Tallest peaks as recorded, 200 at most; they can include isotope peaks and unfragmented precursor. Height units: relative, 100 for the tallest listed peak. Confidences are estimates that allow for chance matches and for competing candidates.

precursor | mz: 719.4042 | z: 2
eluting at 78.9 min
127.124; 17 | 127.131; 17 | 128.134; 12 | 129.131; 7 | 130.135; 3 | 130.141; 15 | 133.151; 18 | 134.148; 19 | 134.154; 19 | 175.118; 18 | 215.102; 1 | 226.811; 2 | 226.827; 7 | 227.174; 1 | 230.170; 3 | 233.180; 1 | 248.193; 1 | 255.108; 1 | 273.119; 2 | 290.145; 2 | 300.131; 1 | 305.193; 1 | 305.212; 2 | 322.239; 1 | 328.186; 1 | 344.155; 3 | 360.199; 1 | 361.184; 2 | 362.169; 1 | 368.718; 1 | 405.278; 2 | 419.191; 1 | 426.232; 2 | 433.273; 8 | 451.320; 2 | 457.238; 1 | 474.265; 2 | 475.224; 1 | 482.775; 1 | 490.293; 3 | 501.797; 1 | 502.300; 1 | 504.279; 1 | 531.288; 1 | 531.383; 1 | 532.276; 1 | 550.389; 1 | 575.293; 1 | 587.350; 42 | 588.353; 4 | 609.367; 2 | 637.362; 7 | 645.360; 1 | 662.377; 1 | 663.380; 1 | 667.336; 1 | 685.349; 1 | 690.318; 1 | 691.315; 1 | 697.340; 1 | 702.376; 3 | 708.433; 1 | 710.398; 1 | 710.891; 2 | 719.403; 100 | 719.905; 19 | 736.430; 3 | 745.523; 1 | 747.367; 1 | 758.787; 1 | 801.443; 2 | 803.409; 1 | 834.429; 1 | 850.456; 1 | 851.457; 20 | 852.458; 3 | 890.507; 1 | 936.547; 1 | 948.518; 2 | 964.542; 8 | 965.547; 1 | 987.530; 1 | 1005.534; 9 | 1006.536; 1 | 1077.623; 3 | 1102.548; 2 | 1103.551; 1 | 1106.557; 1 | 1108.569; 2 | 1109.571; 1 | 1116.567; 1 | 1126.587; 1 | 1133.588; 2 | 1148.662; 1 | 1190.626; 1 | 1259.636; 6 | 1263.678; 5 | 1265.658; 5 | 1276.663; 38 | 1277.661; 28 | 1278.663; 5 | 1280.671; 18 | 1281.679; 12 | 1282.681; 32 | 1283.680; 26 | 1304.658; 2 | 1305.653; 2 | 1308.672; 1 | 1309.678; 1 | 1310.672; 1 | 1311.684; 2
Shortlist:
- [+304.2071]-QGFVDLLADR, 0.99
PTMs: a TMTpro tag on the N-terminus | Molecular formula: C58[13C]7H105N15[15N]2O19 | Theoretical neutral mass: 1436.7948 Da | Precursor mass error: -0.7 ppm | Cleavages seen: 9 of 9 | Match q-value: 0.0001 | Measured neutral mass: 1436.794 Da | Stretches of unproven order: none
Ion assignments: 719.403 = prec++; 587.350 = y5; 851.457 = b5; 134.154 = reporter ion; 719.905 = prec++ M+1; 134.148 = reporter ion; 133.151 = reporter ion; 175.118 = y1; 127.124 = reporter ion; 127.131 = reporter ion; 130.141 = reporter ion; 128.134 = reporter ion; 1005.534 = y9; 433.273 = b1; 964.542 = b6; 129.131 = reporter ion; 637.362 = b3; 1263.678 = b9; 588.353 = y5 M+1; 490.293 = b2; 736.430 = b4; 1077.623 = b7; 344.155 = y3-NH3; 702.376 = y6; 130.135 = reporter ion; 852.458 = b5 M+1; 273.119 = y2-NH3; 405.278 = a1; 305.212 = intact tag; 361.184 = y3; 474.265 = y4; 609.367 = a3; 710.891 = prec-NH3++; 801.443 = y7; 948.518 = y8; 290.145 = y2; 685.349 = y6-NH3; 710.398 = prec-H2O++; 1006.536 = y9 M+1; 419.191 = internal-GFVD; 834.429 = b5-NH3; 965.547 = b6 M+1; 457.238 = y4-NH3; 936.547 = a6; 1148.662 = b8; 215.102 = internal-VD; 987.530 = y9-H2O; 227.174 = internal-LL; 362.169 = internal-FVD; 328.186 = internal-VDL; 708.433 = a4

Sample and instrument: Proteolysis: trypsin. Instrument for these spectra: Orbitrap Fusion Lumos.